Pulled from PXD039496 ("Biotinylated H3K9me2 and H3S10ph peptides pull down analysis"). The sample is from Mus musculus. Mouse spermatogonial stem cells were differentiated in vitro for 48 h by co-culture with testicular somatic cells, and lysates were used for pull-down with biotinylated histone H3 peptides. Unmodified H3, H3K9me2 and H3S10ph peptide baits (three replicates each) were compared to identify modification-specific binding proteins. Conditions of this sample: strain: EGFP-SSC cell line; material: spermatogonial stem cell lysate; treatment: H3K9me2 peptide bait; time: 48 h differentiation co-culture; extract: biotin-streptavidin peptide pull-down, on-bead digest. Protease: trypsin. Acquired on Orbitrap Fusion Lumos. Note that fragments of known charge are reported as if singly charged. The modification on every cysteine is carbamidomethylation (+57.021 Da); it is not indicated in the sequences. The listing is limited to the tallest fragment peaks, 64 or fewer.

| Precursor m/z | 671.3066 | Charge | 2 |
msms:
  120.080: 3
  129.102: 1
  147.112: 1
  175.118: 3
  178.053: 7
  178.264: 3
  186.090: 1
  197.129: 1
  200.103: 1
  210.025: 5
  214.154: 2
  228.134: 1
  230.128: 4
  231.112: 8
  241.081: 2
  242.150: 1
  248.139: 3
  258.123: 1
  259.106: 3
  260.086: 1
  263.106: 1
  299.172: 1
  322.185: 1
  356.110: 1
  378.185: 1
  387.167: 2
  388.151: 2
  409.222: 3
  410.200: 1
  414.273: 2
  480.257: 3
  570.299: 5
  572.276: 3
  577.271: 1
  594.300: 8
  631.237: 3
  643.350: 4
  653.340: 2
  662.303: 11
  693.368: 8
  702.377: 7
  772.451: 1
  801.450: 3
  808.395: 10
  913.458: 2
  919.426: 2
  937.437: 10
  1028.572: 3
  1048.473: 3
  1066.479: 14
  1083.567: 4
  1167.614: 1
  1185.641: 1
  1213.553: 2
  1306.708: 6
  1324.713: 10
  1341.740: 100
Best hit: QFEEDVNASFR - confident, 99%
Mods: none; Monoisotopic mass: 1340.5997 Da; Bonds covered: 10 of 10; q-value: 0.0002; Observed mass: 1340.599 Da
What each peak is: 175.118 is y1, 322.185 is y2, 409.222 is y3, 480.257 is y4, 594.300 is y5, 693.368 is y6, 808.395 is y7, 937.437 is y8, 1066.479 is y9, 1213.553 is y10, 577.271 is y5-NH3, 919.426 is y8-H2O, 1048.473 is y9-H2O, 258.123 is b2-H2O, 259.106 is b2-NH3, 387.167 is b3-H2O, 388.151 is b3-NH3, 631.237 is b5-H2O, 248.139 is a2, 662.303 is precursor-H2O²⁺, 120.080 is Imm-F